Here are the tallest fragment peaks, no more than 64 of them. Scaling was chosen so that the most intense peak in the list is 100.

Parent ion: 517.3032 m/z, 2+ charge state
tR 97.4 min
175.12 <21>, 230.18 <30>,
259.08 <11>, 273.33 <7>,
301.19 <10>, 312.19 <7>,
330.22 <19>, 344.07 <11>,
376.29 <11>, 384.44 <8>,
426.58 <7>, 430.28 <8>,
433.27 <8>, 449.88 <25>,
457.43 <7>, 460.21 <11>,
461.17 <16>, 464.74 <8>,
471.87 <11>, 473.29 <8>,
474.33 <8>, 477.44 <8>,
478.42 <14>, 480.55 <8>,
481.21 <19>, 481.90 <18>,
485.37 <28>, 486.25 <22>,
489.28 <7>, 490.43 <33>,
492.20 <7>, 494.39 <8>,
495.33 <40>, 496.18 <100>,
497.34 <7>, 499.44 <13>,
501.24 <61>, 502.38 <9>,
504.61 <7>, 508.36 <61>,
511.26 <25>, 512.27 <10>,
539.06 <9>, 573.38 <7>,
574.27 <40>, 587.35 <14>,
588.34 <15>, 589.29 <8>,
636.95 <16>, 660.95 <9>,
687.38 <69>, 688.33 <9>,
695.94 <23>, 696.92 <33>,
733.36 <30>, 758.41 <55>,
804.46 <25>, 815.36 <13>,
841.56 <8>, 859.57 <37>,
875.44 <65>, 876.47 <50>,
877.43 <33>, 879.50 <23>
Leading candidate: [+229.1629]-AC[+57.0215]IIATR
Reliability: almost certain
PTMs: a TMT 6/10/11-plex tag on the N-terminus and carbamidomethylation on C2
Monoisotopic mass: 1032.5953 Da
Error: -3.3 ppm
Bond coverage: 6 of 6
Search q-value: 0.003
Protein match: Peroxisomal acyl-coenzyme A oxidase 2 (Acox2, P97562)
Protein positions: 312-318
Neutral mass: 1032.592 Da
Peak identities:
687.38,b4
508.36,parent-H2O++
758.41,b5
574.27,b3
859.57,b6
733.36,y6
175.12,y1
461.17,b2
259.08,y2-NH3
460.21,y4
301.19,b1
688.33,b4 iso1
433.27,a2
273.33,a1
573.38,y5

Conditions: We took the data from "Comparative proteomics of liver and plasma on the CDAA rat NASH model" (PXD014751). In terms of species, the sample is from Rattus norvegicus. Rats were fed a choline-deficient L-amino acid-defined (CDAA) diet with cholesterol to induce NASH or a choline-supplemented (CSAA) control diet, and liver and plasma were profiled by TMT proteomics at 12 weeks to find fibrosis-predictive plasma biomarkers. Healthy and diseased animals were distributed equally across TMT plexes, and the results were integrated with liver RNA-Seq and histology. Sample conditions: strain: Han Wistar (RjHan:WI); time: 12 weeks on diet; diet: CDAA and CSAA animals mixed in one TMT plex. The protease here was trypsin. Spectra from Orbitrap Fusion Lumos, fragmentation method CID. The fragment scans are low resolution (about ±0.5 m/z).